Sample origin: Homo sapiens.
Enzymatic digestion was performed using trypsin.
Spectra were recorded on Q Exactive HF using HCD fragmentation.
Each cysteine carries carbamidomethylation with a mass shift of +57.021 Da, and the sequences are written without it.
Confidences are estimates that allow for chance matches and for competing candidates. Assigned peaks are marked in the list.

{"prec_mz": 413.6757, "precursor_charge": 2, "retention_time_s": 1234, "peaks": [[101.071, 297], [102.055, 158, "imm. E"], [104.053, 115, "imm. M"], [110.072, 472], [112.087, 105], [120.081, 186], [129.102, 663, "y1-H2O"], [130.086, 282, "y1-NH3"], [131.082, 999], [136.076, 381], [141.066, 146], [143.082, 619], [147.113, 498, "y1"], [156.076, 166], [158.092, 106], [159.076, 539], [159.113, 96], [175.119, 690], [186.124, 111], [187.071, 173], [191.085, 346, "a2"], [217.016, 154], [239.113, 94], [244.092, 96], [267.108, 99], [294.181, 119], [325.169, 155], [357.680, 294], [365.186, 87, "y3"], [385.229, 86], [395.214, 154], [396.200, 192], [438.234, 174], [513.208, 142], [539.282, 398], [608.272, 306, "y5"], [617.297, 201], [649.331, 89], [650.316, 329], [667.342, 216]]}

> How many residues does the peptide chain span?
Residues: 7.

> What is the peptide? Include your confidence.
SMNESMK, probable

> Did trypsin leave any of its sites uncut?
It has none.

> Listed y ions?
y1, y3 and y5.